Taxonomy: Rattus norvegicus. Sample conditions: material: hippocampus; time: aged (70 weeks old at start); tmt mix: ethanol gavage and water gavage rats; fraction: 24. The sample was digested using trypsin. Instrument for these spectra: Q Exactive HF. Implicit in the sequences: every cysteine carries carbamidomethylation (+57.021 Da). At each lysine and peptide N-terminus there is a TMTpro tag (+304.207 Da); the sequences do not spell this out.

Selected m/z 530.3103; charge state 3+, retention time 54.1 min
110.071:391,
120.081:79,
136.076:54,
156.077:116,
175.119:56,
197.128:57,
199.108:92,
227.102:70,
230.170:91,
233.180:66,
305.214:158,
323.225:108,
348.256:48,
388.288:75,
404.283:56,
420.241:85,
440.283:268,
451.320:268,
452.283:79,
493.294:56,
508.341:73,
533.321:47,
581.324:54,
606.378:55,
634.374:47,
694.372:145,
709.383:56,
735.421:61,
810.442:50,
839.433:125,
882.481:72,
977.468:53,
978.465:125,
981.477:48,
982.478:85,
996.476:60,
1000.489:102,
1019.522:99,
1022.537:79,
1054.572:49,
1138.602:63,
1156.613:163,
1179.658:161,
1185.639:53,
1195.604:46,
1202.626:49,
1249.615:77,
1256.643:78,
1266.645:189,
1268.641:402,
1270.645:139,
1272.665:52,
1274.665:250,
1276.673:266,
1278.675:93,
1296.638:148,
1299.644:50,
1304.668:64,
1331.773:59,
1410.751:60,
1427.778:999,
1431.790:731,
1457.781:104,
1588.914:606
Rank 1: DLTTSSVEK picked at isotope +1 (0.20) / VAEQVGIDK, carrying a sodium ion in place of a proton (+21.982 Da) at an undetermined site (0.05)
Observed mass: 1587.909 Da (M+1 peak)
Ion assignments, assuming the first: 451.320 y(1), 305.214 intact tag, 420.241 b(1), 735.421 b(4), 606.378 a(3), 533.321 b(2), 634.374 b(3)